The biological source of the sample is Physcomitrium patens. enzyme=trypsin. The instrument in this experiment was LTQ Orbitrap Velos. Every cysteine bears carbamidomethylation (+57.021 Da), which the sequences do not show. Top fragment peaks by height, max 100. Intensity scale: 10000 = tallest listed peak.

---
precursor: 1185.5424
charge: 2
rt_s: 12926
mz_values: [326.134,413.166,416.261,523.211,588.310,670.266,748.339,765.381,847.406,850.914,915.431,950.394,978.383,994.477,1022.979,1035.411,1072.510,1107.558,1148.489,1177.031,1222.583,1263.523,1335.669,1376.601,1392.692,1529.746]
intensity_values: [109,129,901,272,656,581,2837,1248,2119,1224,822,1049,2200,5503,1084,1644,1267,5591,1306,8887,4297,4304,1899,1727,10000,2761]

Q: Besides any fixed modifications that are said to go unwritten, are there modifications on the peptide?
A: Yes, list cyclisation to pyroglutamate on the N-terminus.

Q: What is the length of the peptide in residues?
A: It contains 21 residues.

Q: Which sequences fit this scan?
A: (pyro)-QDVSQEGNHGLDIFVCGDQIR
Conf.: 0.99

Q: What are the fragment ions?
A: 416.26 -> y3 | 588.31 -> y5 | 748.34 -> y6 | 847.41 -> y7 | 994.48 -> y8 | 1107.56 -> y9 | 1222.58 -> y10 | 1335.67 -> y11 | 1392.69 -> y12 | 1529.75 -> y13 | 765.38 -> y13²⁺ | 850.91 -> y15²⁺ | 915.43 -> y16²⁺ | 1022.98 -> y18²⁺ | 1072.51 -> y19²⁺ | 326.13 -> b3 | 413.17 -> b4 | 670.27 -> b6 | 978.38 -> b9 | 1035.41 -> b10 | 1148.49 -> b11 | 1263.52 -> b12 | 1376.60 -> b13 | 523.21 -> b5-H2O | 950.39 -> a9 | 1177.03 -> prec-NH3²⁺

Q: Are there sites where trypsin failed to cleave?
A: No missed sites.